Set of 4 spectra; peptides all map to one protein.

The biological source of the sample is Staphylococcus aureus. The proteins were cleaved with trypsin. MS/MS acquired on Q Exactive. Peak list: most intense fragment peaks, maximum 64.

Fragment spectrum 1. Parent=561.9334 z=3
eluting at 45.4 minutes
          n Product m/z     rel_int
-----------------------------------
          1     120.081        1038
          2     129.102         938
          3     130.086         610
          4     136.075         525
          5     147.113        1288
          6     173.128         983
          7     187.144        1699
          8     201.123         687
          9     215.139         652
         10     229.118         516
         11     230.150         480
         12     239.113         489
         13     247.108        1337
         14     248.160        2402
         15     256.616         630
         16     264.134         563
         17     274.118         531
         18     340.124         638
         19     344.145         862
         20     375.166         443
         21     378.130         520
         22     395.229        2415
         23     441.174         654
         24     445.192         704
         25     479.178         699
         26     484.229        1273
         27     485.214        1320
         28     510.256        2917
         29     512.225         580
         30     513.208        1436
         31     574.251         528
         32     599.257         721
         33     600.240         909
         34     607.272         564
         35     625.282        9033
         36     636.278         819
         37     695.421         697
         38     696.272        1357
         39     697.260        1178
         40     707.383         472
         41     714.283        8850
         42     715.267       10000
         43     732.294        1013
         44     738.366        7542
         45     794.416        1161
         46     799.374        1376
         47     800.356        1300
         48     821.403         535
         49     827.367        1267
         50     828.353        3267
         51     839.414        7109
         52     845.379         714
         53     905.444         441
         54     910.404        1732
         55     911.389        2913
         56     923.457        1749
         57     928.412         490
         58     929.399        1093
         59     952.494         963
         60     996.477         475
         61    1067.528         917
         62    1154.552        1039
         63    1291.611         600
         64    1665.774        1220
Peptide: QYTHSDITLDDFTK
Confidence: almost certain, 99%
Fragment annotation: [(120.081, "immonium F"), (129.102, "y1-H2O+"), (130.086, "y1-NH3+"), (136.075, "immonium Y"), (147.113, "y1+"), (187.144, "IT-CO internal"), (201.123, "DI-CO internal"), (215.139, "IT internal"), (229.118, "DI internal"), (230.150, "y2-H2O+"), (239.113, "TH internal"), (248.160, "y2+"), (256.616, "b4-H2O++"), (264.134, "a2+"), (274.118, "b2-H2O+"), (340.124, "HSD internal"), (344.145, "LDD internal"), (375.166, "b3-H2O+"), (378.130, "DDF internal"), (395.229, "y3+"), (441.174, "THSD internal"), (445.192, "TLDD internal"), (479.178, "DDFT internal"), (510.256, "y4+"), (512.225, "b4-H2O+"), (513.208, "b4-NH3+"), (599.257, "b5-H2O+"), (600.240, "b5-NH3+"), (607.272, "y5-H2O+"), (625.282, "y5+"), (636.278, "b11-H2O++"), (714.283, "b6-H2O+"), (715.267, "b6-NH3+"), (732.294, "b6+"), (738.366, "y6+"), (821.403, "y7-H2O+"), (827.367, "b7-H2O+"), (828.353, "b7-NH3+"), (839.414, "y7+"), (845.379, "b7+"), (928.412, "b8-H2O+"), (929.399, "b8-NH3+"), (952.494, "y8+"), (1067.528, "y9+"), (1154.552, "y10+"), (1291.611, "y11+")]

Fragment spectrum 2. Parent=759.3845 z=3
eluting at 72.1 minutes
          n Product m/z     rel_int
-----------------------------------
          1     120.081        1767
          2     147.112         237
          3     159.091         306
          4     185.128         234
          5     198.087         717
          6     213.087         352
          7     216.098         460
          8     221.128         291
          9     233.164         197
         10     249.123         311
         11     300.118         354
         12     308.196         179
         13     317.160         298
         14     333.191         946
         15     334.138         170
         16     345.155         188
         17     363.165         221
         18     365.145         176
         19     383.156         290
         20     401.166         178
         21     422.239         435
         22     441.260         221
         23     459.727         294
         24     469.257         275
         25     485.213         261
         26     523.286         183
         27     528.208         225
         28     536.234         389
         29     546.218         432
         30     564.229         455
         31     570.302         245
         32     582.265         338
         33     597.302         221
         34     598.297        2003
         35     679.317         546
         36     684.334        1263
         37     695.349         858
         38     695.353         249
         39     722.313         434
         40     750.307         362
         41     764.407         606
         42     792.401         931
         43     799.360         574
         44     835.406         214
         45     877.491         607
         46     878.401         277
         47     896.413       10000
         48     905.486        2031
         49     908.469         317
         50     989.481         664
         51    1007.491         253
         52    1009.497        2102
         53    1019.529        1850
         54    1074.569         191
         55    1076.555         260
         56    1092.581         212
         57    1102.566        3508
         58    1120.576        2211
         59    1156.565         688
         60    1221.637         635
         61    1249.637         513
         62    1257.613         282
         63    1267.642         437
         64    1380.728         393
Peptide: IAFHEPPINTFLPDSTYWK
Confidence: almost certain, 99%
Fragment annotation: [(120.081, "immonium F"), (147.112, "y1+"), (159.091, "immonium W"), (185.128, "b2+"), (198.087, "NT-H2O internal"), (213.087, "PD internal"), (216.098, "NT internal"), (221.128, "TF-CO internal"), (249.123, "TF internal"), (300.118, "PDS internal"), (308.196, "PPI internal"), (333.191, "y2+"), (345.155, "NTF-H2O internal"), (363.165, "NTF internal"), (401.166, "PDST internal"), (422.239, "PPIN internal"), (441.260, "a4+"), (469.257, "b4+"), (485.213, "AFHE internal"), (523.286, "PPINT internal"), (564.229, "PDSTY internal"), (570.302, "a5+"), (597.302, "y4+"), (598.297, "b5+"), (684.334, "y5+"), (695.353, "b6+"), (750.307, "PDSTYW internal"), (764.407, "a7+"), (792.401, "b7+"), (799.360, "y6+"), (877.491, "a8+"), (878.401, "y7-H2O+"), (896.413, "y7+"), (905.486, "b8+"), (1009.497, "y8+"), (1019.529, "b9+"), (1092.581, "a10+"), (1102.566, "b10-H2O+"), (1120.576, "b10+"), (1156.565, "y9+"), (1249.637, "b11-H2O+"), (1257.613, "y10+"), (1267.642, "b11+"), (1380.728, "b12+")]

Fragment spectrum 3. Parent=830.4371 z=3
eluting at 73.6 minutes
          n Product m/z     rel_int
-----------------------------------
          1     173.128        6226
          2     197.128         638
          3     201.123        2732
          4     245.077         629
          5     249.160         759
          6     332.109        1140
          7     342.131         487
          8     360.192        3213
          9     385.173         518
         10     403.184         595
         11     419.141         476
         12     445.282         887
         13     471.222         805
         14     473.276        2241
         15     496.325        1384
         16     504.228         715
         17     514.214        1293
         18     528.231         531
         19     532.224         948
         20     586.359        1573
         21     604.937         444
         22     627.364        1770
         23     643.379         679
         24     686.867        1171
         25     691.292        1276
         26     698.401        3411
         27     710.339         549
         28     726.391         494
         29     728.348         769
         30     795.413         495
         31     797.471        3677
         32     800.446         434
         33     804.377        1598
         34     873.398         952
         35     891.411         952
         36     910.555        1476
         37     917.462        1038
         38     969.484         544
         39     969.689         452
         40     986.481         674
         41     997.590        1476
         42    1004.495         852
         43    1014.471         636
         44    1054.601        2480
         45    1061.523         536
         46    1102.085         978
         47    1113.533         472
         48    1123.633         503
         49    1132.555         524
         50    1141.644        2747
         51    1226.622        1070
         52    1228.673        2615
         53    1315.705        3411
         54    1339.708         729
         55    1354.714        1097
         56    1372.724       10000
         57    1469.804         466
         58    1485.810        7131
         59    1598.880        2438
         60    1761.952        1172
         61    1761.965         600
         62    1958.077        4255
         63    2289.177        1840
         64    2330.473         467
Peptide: SLSDEPVYILGSSSGSIVAMHVLK
Confidence: almost certain, 99%
Fragment annotation: [(173.128, "a2+"), (197.128, "PV internal"), (201.123, "b2+"), (245.077, "DE internal"), (332.109, "SDE internal"), (342.131, "DEP internal"), (360.192, "PVY internal"), (385.173, "b4-H2O+"), (403.184, "b4+"), (473.276, "PVYI internal"), (496.325, "y4+"), (504.228, "a5+"), (514.214, "b5-H2O+"), (532.224, "b5+"), (586.359, "PVYIL internal"), (627.364, "y5+"), (643.379, "PVYILG internal"), (686.867, "y14++"), (698.401, "y6+"), (710.339, "b7-H2O+"), (728.348, "b7+"), (797.471, "y7+"), (873.398, "b8-H2O+"), (891.411, "b8+"), (910.555, "y8+"), (986.481, "b9-H2O+"), (997.590, "y9+"), (1004.495, "b9+"), (1054.601, "y10+"), (1123.633, "y11-H2O+"), (1141.644, "y11+"), (1228.673, "y12+"), (1315.705, "y13+"), (1354.714, "y14-H2O+"), (1372.724, "y14+"), (1485.810, "y15+"), (1598.880, "y16+"), (1761.952, "y17+"), (1958.077, "y19+"), (2289.177, "y22+")]

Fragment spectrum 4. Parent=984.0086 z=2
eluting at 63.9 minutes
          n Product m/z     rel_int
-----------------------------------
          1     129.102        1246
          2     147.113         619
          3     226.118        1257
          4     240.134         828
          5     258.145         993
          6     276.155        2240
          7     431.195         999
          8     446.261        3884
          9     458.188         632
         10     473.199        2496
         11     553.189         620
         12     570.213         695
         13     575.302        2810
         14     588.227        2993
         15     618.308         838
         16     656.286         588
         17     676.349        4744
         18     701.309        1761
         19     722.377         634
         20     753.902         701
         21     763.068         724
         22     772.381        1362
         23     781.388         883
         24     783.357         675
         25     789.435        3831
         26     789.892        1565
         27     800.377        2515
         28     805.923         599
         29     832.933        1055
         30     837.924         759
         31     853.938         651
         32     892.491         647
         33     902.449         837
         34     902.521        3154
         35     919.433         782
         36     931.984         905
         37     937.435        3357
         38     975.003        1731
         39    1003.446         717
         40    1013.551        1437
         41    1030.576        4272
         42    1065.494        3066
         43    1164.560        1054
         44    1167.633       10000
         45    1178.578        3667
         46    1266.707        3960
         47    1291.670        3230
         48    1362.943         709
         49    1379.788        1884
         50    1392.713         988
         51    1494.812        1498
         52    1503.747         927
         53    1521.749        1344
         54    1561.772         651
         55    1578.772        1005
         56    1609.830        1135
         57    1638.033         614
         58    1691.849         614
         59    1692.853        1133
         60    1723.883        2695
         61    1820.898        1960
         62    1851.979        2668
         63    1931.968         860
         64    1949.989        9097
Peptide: DKNDDIVHQILTEGLEK
Confidence: almost certain, 99%
Fragment annotation: [(129.102, "y1-H2O+"), (147.113, "y1+"), (226.118, "b2-H2O+"), (258.145, "y2-H2O+"), (276.155, "y2+"), (446.261, "y4+"), (458.188, "NDDI internal"), (473.199, "b4+"), (570.213, "b5-H2O+"), (575.302, "y5+"), (588.227, "b5+"), (676.349, "y6+"), (701.309, "b6+"), (772.381, "a7+"), (783.357, "b7-NH3+"), (789.435, "y7+"), (789.892, "b14++"), (800.377, "b7+"), (837.924, "b15-NH3++"), (853.938, "y15-NH3++"), (902.521, "y8+"), (919.433, "b8-H2O+"), (937.435, "b8+"), (975.003, "precursor-H2O++"), (1013.551, "y9-NH3+"), (1030.576, "y9+"), (1065.494, "b9+"), (1167.633, "y10+"), (1178.578, "b10+"), (1266.707, "y11+"), (1291.670, "b11+"), (1379.788, "y12+"), (1392.713, "b12+"), (1494.812, "y13+"), (1503.747, "b13-H2O+"), (1521.749, "b13+"), (1578.772, "b14+"), (1609.830, "y14+"), (1691.849, "b15+"), (1692.853, "b15+ isotope"), (1723.883, "y15+"), (1820.898, "b16+"), (1851.979, "y16+")]

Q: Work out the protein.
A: Uncharacterized hydrolase SAV2581 (SAV2581, Q99R57).

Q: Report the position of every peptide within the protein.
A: SLSDEPVYILGSSSGSIVAMHVLK (91-114), IAFHEPPINTFLPDSTYWK (123-141), DKNDDIVHQILTEGLEK (142-158), QYTHSDITLDDFTK (204-217).

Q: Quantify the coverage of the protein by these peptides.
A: Out of 276 residues, 74; that is 27%.